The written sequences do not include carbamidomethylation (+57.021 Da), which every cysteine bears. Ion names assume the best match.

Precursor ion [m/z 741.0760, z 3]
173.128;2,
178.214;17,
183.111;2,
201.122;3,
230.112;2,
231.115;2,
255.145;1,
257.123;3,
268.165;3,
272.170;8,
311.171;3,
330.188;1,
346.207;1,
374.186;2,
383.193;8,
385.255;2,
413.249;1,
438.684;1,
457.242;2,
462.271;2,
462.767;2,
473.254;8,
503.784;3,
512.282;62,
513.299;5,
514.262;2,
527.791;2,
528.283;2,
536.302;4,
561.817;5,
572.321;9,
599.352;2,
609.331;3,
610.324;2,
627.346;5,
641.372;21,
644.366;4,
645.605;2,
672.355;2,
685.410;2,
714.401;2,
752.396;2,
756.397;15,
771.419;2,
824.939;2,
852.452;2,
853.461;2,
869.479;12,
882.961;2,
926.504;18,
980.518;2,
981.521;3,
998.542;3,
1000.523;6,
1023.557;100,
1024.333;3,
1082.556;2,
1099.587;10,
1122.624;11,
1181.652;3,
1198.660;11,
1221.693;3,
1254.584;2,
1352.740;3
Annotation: y2 at 272.170 | y3 at 385.255 | y6 at 641.372 | y7 at 756.397 | y9 at 926.504 | y10 at 1023.557 | y10++ at 512.282 | y11 at 1122.624 | y11++ at 561.817 | y12 at 1221.693 | b2 at 201.122 | b4 at 457.242 | b5 at 514.262 | b6 at 627.346 | b7 at 869.479 | b8 at 1000.523 | b9 at 1099.587 | b10 at 1198.660 | b12 at 1352.740 | y2-NH3 at 255.145 | b2-H2O at 183.111 | b3-H2O at 311.171 | b6-H2O at 609.331 | b6-NH3 at 610.324 | b7-NH3 at 852.452 | b9-NH3 at 1082.556 | a2 at 173.128 | a6 at 599.352 | int(TQ) at 230.112 | int(MV) at 231.115 | int(QQ) at 257.123 | int(PGL) at 268.165 | int(K(gg)M) at 374.186 | int(PGLD) at 383.193 | int(GLK(gg)) at 413.249 | int(K(gg)MV) at 473.254 | int(K(gg)MVV) at 572.321 | b7-NH3 iso1 at 853.461
Likeliest peptide: VTQQGLK(gg)MVVPGLDGAQIPR
Probability correct: 99%
Modified residues: a diglycine remnant of ubiquitin on K7; Calculated monoisotopic mass: 2220.2049 Da; Error: +0.6 ppm; Intensity explained: 83%; Backbone bonds with an ion: 14 of 19; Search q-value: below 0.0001; Source protein: Fatty acid synthase (FASN, P49327); Taxon: Homo sapiens; Stretches of unproven order: V1-T2, G15-Q17, P19-R20

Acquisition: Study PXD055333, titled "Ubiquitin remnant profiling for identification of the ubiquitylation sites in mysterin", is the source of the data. Derived from Homo sapiens. The sample: strain: HEK293T; material: cells; genotype: mysterin RING finger and ATPase mutant (H4014N/K2426A/K2775A) overexpression; extract: K-ε-GG ubiquitin remnant peptide enrichment. Digestion of the proteins employed trypsin. Instrument = Orbitrap Fusion Lumos; fragmentation = HCD.